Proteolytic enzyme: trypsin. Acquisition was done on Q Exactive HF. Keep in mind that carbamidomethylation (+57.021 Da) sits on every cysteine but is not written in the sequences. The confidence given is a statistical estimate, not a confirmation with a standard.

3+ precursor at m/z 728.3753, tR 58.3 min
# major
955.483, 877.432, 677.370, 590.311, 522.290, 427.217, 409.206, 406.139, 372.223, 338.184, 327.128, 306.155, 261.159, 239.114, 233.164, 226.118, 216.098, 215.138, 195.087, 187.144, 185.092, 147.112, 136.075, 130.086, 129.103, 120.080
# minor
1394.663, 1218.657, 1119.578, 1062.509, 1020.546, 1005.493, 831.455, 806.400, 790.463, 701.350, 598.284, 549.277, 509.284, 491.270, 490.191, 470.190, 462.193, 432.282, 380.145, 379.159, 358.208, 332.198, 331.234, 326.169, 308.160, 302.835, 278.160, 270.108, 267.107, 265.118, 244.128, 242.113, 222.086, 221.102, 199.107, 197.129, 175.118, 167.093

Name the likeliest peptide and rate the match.
[-17.0265]-QTLTIEHAQGTTEIPAHPQK, 0.99

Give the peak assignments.
147.112 is y1; 372.223 is y3; 509.284 is y4; 677.370 is y6; 790.463 is y7; 1020.546 is y9; 326.169 is b3; 427.217 is b4; 806.400 is b7; 877.432 is b8; 1005.493 is b9; 1062.509 is b10; 129.103 is y1-H2O; 130.086 is y1-NH3; 491.270 is y4-H2O; 308.160 is b3-H2O; 409.206 is b4-H2O; 522.290 is b5-H2O; 185.092 is a2; 306.155 is int. PAH
Further peaks fit a co-eluting peptide: THVDVSDASLTALK (2+, m/z 728.89): 239.114 is b2; 331.234 is y3; 338.184 is b3; 432.282 is y4; 1119.578 is y11; 1218.657 is y12